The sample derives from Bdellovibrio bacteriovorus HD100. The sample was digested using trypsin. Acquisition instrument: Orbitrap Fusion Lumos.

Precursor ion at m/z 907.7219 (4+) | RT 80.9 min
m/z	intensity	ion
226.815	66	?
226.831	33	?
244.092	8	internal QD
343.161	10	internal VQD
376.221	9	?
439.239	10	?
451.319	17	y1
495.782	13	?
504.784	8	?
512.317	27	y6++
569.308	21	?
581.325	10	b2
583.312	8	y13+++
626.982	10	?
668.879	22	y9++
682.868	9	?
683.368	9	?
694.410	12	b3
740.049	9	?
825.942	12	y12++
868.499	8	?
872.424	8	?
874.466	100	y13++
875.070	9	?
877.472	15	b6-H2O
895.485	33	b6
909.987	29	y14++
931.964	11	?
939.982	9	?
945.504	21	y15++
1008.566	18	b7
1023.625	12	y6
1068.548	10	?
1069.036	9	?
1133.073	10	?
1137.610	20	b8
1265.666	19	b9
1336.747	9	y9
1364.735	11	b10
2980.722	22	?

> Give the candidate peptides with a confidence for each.
[TMTpro]-EFLGGSLEQVQDMAAPGQEPTDTRPAFK[TMTpro] [confident, 99%]

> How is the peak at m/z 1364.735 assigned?
The annotation at m/z 1364.735 is b10, which stands for the first 10 residues (EFLGGSLEQV), charge 1+.

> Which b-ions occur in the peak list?
b2, b3, b6, b7, b8, b9 and b10.

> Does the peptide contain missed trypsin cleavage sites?
It has none.

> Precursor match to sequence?
The theoretical m/z is 907.7207, which gives an error of +1.3 ppm.